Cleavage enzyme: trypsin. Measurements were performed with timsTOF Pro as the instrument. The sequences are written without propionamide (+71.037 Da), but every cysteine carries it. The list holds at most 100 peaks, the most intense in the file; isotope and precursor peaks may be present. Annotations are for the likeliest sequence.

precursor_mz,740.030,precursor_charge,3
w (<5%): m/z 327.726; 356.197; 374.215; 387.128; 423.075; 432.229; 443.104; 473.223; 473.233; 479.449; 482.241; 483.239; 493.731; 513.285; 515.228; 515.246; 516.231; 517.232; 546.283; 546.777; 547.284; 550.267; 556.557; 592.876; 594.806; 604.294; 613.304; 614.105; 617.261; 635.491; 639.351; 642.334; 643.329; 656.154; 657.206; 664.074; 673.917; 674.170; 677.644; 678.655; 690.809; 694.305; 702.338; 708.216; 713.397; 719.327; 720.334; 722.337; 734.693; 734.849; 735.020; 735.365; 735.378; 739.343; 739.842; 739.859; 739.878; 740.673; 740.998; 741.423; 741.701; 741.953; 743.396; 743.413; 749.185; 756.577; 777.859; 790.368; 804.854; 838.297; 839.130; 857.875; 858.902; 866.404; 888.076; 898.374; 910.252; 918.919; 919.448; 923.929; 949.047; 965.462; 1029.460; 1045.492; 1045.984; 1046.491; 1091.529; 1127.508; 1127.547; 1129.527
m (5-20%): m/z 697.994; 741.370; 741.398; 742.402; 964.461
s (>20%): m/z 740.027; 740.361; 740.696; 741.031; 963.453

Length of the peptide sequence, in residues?
Length: 19 residues.

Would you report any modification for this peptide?
No modifications to list.

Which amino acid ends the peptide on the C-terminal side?
Arginine, symbol R.

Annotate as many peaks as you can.
374.215 y3, 719.327 y6, 866.404 y7, 963.453 y8, 1091.529 y9, 546.283 y9^2, 690.809 y11^2, 918.919 y15^2, 1045.492 y18^2, 513.285 b5, 642.334 b6, 1127.508 b10, 473.223 y8-H2O^2, 740.027 precursor^3, 515.228 int(PCDK), 740.361 precursor^3 13C, 740.696 precursor^3 13C2, 741.031 precursor^3 13C3, 964.461 y8 13C, 965.462 y8 13C2, 1045.984 y18^2 13C, 1046.491 y18^2 13C2

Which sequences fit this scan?
#1 KGPVMEVPCDKPFSEEQAR [very high]

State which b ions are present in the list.
b5, b6 and b10.

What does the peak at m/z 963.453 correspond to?
Ion y8 is the peak at m/z 963.453: the last 8 residues (PFSEEQAR), charge 1+.

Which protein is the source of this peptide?
Calcium/calmodulin-dependent protein kinase kinase 1 (CAMKK1, Q8N5S9), residues 235 to 253.

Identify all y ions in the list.
y3, y6, y7, y8, y9, y11, y15 and y18.